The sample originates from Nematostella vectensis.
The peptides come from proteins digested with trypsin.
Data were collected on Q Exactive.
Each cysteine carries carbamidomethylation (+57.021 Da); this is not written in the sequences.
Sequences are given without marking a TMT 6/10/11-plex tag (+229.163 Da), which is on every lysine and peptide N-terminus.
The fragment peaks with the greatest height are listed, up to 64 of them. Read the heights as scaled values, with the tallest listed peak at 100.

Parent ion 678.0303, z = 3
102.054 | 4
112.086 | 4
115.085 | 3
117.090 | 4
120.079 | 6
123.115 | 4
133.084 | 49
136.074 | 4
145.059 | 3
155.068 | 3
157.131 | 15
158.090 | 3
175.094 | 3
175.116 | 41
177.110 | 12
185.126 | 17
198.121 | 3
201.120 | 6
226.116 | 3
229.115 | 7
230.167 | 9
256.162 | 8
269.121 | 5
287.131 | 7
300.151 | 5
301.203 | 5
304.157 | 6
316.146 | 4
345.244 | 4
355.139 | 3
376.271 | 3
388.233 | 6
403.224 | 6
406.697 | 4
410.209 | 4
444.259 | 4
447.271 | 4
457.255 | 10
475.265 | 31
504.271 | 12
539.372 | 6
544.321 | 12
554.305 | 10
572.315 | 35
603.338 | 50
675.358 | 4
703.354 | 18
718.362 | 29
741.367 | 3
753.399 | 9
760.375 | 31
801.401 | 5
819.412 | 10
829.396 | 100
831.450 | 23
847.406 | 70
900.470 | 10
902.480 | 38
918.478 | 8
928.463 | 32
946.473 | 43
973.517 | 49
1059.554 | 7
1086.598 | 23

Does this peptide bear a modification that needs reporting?
Negative.

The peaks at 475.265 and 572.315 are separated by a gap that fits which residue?
That is a gap of 97.050, so it matches proline (P) (residue mass 97.053).

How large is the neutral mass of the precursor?
2031.069 Da, from (m/z − 1.00728) × 3.

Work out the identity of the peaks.
175.116: y1; 304.157: y2; 403.224: y3; 504.271: y4; 603.338: y5; 718.362: y6; 831.450: y7; 902.480: y8; 973.517: y9; 1086.598: y10; 301.203: b1; 388.233: b2; 475.265: b3; 572.315: b4; 703.354: b5; 760.375: b6; 847.406: b7; 946.473: b8; 1059.554: b9; 158.090: y1-NH3; 287.131: y2-NH3; 457.255: b3-H2O; 554.305: b4-H2O; 829.396: b7-H2O; 928.463: b8-H2O; 447.271: a3; 544.321: a4; 675.358: a5; 819.412: a7; 918.478: a8; 145.059: GS internal; 157.131: IA-CO internal; 185.126: IA internal; 201.120: VT internal; 229.115: ID internal; 256.162: IAA internal; 300.151: AID internal; 316.146: DVT internal; 102.054: Imm-E; 112.086: Imm-R-NH3; 230.167: intact tag

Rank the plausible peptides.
{"ASSPMGSVIAAIDVTVER": "90%"}

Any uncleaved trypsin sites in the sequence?
Count: 0.